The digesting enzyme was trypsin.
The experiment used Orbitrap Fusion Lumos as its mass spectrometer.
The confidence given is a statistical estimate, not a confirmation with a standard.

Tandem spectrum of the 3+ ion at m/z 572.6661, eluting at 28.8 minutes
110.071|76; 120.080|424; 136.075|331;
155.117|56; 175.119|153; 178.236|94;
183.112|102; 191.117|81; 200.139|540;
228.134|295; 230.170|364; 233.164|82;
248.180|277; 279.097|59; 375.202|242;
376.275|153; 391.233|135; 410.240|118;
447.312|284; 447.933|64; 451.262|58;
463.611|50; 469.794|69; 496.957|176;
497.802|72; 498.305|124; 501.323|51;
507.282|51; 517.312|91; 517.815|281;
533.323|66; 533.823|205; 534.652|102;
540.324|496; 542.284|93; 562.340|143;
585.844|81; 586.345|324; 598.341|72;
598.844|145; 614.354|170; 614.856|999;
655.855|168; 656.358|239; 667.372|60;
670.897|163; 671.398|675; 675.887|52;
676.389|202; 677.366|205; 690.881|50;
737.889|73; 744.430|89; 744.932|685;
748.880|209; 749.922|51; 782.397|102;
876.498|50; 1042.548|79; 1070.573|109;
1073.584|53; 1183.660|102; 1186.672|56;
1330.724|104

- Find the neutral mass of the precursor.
  It is 1714.976 Da, since (m/z − 1.00728) × 3 gives that value.

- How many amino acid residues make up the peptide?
  Residue count: 11.

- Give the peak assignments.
  y1 +K[+229.1629]: 376.275
y2 +A: 447.312
y3 +D: 562.340
y4 +D: 677.366
y5^2 +K[+229.1629]: 517.815
y6^2 +H: 586.345
y7^2 +G: 614.856
y8^2 +L: 671.398
y8^3: 447.933
y9^2 +F: 744.932
y9^3: 496.957
y10^3 +L: 534.652
b2 +NL: 228.134
b3 +F: 375.202
a2: 200.139
internal GHK[+229.1629]D: 667.372
immonium H: 110.071
immonium F: 120.080
cleaved tag: 230.170

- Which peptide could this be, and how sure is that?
  * NLFLGHK[+229.1629]DDAK[+229.1629] (prob. 0.99)